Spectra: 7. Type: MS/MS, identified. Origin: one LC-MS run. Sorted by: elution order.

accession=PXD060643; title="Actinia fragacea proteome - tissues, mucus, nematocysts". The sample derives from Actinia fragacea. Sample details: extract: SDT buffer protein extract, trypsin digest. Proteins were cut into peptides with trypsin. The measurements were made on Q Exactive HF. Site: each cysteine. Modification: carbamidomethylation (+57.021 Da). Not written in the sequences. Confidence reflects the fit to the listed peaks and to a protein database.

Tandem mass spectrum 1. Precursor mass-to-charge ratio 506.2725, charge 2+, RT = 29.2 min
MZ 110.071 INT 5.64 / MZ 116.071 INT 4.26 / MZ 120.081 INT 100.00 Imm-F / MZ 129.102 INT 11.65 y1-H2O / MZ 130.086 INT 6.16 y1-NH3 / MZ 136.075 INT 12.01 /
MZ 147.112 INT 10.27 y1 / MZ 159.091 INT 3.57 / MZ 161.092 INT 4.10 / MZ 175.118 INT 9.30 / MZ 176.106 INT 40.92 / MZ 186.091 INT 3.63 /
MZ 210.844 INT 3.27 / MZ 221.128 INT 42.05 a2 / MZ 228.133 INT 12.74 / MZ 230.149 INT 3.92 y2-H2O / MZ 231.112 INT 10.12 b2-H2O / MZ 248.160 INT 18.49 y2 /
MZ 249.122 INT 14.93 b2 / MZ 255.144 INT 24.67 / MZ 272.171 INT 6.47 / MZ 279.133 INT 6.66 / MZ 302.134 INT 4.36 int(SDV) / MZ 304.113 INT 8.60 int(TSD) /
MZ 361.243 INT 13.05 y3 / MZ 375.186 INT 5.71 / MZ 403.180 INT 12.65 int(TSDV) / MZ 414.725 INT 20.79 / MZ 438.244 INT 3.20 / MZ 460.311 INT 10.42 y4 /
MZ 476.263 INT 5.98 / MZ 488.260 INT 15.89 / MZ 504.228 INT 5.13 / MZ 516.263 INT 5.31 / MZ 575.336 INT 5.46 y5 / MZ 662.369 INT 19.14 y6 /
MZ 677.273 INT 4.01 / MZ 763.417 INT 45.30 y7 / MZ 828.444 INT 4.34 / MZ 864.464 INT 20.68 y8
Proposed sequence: FTTSDVITK (0.99)

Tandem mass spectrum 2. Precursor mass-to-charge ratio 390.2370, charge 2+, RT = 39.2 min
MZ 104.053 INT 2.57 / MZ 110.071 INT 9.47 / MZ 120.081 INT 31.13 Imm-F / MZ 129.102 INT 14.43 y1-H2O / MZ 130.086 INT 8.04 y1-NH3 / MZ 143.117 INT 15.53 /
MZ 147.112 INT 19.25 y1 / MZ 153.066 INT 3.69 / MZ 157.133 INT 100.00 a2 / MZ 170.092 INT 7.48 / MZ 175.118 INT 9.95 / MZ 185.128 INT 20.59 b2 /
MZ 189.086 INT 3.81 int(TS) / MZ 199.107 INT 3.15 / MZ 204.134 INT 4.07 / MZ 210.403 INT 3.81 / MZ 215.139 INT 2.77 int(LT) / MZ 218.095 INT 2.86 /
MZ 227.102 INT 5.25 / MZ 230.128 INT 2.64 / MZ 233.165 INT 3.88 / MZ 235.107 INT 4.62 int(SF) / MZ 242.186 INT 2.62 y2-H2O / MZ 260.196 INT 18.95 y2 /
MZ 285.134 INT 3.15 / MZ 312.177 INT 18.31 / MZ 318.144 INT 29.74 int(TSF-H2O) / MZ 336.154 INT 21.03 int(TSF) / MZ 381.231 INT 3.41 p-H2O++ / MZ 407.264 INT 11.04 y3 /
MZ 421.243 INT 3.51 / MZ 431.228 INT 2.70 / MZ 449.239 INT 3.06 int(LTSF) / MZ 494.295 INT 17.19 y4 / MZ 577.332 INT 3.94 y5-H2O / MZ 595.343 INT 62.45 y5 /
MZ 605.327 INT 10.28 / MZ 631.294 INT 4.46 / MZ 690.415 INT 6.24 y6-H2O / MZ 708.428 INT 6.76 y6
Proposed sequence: ALTSFLK (0.99)

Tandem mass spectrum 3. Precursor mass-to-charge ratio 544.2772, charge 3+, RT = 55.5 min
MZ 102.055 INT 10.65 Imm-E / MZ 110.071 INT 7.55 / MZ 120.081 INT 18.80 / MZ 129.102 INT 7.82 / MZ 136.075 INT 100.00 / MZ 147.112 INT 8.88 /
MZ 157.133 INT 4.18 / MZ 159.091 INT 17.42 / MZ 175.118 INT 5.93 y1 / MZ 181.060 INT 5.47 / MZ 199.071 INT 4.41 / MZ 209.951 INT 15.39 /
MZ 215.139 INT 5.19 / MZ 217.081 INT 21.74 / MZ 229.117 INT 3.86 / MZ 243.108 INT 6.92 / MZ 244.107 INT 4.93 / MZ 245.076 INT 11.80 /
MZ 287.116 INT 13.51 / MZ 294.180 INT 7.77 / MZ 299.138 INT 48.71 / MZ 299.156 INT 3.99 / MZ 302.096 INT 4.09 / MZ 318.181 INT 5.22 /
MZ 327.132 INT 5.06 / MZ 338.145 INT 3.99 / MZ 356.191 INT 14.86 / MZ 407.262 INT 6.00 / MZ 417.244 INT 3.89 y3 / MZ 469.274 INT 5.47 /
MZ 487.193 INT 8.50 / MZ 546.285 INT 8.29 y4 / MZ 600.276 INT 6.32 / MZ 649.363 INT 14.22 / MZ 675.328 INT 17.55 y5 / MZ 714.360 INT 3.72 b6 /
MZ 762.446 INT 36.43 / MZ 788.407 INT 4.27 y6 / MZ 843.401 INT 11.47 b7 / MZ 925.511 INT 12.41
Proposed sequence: KEEIVDEIEELER (0.90)

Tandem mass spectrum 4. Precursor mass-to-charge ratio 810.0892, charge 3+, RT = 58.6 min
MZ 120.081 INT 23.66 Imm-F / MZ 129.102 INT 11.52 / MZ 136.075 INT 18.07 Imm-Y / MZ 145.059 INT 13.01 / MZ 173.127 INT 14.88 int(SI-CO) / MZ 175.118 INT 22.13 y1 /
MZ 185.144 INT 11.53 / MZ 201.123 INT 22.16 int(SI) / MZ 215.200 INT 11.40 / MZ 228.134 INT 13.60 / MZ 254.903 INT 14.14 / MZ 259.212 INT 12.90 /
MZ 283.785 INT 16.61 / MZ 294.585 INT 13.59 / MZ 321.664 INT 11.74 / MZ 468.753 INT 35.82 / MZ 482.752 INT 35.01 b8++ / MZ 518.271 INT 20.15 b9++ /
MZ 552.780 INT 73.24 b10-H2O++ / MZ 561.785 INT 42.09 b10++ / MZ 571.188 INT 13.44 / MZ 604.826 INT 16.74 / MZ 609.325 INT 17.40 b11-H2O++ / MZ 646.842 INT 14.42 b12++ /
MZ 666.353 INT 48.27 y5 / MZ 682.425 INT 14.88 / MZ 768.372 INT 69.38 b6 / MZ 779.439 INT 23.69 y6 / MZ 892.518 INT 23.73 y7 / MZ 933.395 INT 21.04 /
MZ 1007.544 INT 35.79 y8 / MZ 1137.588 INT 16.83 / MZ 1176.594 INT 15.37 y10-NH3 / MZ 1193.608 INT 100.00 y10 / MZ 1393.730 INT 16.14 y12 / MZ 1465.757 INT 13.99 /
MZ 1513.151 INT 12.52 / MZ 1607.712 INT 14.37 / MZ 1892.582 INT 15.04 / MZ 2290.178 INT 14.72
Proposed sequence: FTERPHPVASIGEDLITNYIR (0.99)

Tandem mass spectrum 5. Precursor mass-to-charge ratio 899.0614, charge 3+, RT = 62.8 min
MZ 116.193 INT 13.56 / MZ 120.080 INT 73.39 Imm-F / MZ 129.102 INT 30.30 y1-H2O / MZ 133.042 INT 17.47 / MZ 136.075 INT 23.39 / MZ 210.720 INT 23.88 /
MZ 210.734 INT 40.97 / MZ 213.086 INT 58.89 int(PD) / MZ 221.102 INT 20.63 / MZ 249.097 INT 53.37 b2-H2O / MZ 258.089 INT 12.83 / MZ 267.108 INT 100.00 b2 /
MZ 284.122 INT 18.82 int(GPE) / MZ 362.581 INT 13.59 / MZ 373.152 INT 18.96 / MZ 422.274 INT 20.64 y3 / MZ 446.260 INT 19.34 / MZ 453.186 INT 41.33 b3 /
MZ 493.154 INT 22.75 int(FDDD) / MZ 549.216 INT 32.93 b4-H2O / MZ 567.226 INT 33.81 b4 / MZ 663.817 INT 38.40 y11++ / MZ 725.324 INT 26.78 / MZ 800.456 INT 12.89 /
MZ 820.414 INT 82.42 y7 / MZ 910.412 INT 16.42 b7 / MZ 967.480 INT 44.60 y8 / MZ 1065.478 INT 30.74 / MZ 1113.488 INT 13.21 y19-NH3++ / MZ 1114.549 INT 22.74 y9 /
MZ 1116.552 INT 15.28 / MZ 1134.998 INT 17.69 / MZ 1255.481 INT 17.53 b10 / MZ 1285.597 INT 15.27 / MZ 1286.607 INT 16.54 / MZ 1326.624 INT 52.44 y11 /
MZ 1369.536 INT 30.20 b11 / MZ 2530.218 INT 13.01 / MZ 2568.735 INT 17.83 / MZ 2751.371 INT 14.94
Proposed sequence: EHWNPVFDDDNPDFFGPEDFKK (0.90)

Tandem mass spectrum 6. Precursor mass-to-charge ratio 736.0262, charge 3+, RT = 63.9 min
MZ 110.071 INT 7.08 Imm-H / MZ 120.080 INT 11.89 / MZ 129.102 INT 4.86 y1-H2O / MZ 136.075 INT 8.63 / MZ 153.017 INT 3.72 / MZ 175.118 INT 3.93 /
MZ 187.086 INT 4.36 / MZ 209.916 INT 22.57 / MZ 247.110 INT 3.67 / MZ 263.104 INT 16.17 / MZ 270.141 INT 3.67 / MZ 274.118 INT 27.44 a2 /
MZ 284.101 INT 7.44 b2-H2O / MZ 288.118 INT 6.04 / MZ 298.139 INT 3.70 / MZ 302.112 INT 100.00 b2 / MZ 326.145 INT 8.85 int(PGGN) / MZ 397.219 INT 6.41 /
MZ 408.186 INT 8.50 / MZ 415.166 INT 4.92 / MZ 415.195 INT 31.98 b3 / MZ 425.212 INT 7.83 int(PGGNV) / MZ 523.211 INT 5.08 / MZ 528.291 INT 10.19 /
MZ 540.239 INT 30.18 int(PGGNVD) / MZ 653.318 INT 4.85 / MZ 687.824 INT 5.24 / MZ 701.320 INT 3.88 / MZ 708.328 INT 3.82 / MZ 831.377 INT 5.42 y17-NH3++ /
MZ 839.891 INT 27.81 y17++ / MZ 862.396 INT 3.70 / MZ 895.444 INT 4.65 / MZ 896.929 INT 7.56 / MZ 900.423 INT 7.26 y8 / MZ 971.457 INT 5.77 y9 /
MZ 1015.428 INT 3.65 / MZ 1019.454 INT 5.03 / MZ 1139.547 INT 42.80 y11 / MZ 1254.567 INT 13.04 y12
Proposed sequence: DWILPGGNVDPAAGEADHLMK (0.90)

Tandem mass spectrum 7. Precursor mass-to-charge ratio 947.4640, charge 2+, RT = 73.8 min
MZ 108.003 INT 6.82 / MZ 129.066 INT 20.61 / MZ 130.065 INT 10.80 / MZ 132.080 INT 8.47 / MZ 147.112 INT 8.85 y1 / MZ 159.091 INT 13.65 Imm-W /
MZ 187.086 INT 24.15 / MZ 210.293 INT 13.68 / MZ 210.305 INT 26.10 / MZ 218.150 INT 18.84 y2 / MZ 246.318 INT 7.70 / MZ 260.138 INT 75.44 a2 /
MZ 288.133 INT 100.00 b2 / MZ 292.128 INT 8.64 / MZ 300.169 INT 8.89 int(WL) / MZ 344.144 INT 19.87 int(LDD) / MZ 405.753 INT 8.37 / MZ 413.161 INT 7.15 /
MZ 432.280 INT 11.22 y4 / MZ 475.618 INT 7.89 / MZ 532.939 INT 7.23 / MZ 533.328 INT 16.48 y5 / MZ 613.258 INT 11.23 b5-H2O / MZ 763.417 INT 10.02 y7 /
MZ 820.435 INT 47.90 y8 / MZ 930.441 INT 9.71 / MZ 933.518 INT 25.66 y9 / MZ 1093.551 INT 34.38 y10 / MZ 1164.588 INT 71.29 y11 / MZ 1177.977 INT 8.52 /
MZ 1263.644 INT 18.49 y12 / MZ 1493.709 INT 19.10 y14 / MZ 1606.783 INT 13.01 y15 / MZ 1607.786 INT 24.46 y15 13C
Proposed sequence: TWLDDVACLGTETTLAK (0.99)